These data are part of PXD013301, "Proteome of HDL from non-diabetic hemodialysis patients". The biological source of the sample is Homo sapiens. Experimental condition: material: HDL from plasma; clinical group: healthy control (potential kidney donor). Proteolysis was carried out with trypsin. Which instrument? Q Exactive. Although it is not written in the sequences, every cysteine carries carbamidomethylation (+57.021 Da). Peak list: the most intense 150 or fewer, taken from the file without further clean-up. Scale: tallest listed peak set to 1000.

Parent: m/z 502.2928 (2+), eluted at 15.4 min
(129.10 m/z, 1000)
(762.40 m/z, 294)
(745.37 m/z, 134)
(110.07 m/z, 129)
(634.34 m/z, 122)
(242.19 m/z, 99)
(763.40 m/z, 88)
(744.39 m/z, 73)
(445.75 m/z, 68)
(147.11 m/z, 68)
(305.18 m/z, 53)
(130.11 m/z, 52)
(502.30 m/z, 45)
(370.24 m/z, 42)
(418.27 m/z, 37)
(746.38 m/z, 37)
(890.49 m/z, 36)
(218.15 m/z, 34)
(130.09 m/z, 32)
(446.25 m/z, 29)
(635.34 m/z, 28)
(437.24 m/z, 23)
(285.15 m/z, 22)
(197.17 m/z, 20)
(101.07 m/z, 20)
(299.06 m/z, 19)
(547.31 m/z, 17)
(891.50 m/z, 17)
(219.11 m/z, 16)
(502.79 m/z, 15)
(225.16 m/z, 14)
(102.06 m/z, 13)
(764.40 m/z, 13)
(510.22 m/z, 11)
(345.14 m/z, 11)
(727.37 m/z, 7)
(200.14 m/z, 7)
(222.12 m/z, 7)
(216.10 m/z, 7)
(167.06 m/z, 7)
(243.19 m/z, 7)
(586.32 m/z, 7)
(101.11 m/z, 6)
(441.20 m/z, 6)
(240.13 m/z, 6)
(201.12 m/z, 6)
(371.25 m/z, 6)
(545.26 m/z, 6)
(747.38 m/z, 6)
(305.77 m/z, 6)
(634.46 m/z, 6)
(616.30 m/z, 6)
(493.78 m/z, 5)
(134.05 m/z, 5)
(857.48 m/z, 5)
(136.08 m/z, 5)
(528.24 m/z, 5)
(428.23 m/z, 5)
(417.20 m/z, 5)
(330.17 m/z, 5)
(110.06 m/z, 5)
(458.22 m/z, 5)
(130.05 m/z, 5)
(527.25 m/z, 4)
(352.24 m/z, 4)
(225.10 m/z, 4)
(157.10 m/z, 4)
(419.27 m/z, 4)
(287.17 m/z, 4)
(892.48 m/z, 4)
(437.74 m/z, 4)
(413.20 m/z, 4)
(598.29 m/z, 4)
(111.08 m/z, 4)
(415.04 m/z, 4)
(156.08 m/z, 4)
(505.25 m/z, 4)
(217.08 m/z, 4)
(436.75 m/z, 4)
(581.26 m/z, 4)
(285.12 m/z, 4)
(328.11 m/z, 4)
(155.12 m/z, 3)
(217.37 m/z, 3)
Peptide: IKQSELSAK [firm]
Modifications: none; Chemical formula: C43H78N12O15; Intensity explained: 88%; Backbone bonds with an ion: 8 of 8; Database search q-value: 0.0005; Source protein: Apolipoprotein C-I (APOC1, P02654); Residues: 55-63
Ions assigned:
101.07	Imm-Q
101.11	Imm-K
102.06	Imm-E
129.10	y1-H2O
130.09	y1-NH3
130.11	y1-H2O isotope
147.11	y1
200.14	y2-H2O
201.12	y2-NH3
216.10	int. QS
217.08	int. SE
218.15	y2
225.16	b2-NH3
242.19	b2
243.19	b2 isotope
287.17	y3-H2O
305.18	y3
330.17	int. SEL
345.14	int. QSE
352.24	b3-H2O
370.24	b3
371.25	b3 isotope
417.20	int. SELS
418.27	y4
419.27	y4 isotope
436.75	y8-H2O++
437.24	y8-NH3++
437.74	y8-NH3++ isotope
445.75	y8++
446.25	y8++ isotope
458.22	int. QSEL
493.78	precursor-NH3++
502.30	precursor++
502.79	precursor++ isotope
547.31	y5
586.32	b5
634.34	y6
635.34	y6 isotope
744.39	y7-H2O
745.37	y7-NH3
746.38	y7-NH3 isotope
747.38	y7-NH3 2nd isotope
762.40	y7
763.40	y7 isotope
764.40	y7 2nd isotope
857.48	b8
890.49	y8
891.50	y8 isotope